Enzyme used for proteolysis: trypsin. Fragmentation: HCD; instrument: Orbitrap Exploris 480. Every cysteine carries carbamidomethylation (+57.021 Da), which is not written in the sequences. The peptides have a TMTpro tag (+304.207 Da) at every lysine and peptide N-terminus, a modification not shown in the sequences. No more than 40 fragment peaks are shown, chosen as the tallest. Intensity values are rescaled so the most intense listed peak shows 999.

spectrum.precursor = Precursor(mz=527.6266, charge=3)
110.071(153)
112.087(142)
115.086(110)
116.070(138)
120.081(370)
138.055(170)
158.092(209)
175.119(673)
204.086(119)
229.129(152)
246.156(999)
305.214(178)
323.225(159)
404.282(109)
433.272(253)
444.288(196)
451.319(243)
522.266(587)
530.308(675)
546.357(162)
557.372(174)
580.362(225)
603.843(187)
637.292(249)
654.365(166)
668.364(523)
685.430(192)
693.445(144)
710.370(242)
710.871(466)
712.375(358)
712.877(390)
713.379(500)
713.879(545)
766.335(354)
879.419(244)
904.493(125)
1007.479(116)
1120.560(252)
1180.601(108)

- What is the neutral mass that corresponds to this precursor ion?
  Multiplying (m/z − 1.00728) by 3 gives a neutral mass of 1579.858 Da.

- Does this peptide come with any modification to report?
  No.

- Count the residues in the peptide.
  10 residues.

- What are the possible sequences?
  RLQIEDFEAR
Estimated confidence: 99%

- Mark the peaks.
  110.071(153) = ?
112.087(142) = Imm-R-NH3
115.086(110) = ?
116.070(138) = ?
120.081(370) = Imm-F
138.055(170) = ?
158.092(209) = y1-NH3+
175.119(673) = y1+
204.086(119) = ?
229.129(152) = y2-NH3+
246.156(999) = y2+
305.214(178) = whole tag
323.225(159) = ?
404.282(109) = ?
433.272(253) = ?
444.288(196) = ?
451.319(243) = ?
522.266(587) = y4+
530.308(675) = b6++
546.357(162) = ?
557.372(174) = b2-NH3+
580.362(225) = ?
603.843(187) = b7++
637.292(249) = y5+
654.365(166) = ?
668.364(523) = b8++
685.430(192) = b3-NH3+
693.445(144) = ?
710.370(242) = ?
710.871(466) = ?
712.375(358) = ?
712.877(390) = ?
713.379(500) = ?
713.879(545) = ?
766.335(354) = y6+
879.419(244) = y7+
904.493(125) = ?
1007.479(116) = y8+
1120.560(252) = y9+
1180.601(108) = ?

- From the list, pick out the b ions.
  b6, b7 and b8.

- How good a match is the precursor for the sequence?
  We calculate m/z 527.6287, so the error is -4.0 ppm.